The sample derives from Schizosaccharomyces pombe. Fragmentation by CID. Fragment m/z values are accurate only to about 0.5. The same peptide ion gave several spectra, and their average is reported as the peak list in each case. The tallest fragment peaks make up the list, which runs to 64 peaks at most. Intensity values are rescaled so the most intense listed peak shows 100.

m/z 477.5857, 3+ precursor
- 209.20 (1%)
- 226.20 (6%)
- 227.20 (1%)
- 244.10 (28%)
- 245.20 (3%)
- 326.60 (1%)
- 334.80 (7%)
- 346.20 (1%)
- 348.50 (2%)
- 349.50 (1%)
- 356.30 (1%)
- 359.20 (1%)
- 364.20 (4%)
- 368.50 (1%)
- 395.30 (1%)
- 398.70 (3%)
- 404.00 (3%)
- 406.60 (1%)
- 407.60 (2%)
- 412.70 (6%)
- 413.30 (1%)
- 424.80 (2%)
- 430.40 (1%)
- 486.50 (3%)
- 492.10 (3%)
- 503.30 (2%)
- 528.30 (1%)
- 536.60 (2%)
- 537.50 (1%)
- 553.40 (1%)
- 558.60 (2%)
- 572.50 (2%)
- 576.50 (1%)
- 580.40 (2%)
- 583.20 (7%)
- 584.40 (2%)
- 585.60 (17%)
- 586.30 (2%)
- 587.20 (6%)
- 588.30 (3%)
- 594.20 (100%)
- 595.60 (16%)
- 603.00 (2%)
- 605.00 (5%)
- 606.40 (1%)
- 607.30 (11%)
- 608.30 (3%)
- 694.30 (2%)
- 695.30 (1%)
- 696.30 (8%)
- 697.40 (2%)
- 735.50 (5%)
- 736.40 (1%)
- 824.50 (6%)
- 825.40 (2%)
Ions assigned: y2 at 244.10, y5 at 607.30, y6 at 735.50, b5 at 583.20, b6 at 696.30, b7 at 824.50, b7++ at 412.70, b8++ at 486.50, b10++ at 594.20, y2-H2O at 226.20, b10-H2O++ at 585.60, y5 isotope at 608.30, b6 isotope at 697.40, y6 isotope at 736.40, b7 isotope at 825.40
First choice: GQHFILQFTDPK
How sure: 0.99
Next best: -
Chemical formula: C67H99N17O18
Share of listed intensity explained: 68%
Protein match: 5-demethoxyubiquinone hydroxylase, mitochondrial (coq7, O74826)
Protein's organism: Schizosaccharomyces pombe
Order not fixed by the main ion series: G1-I5, T9-D10, P11-K12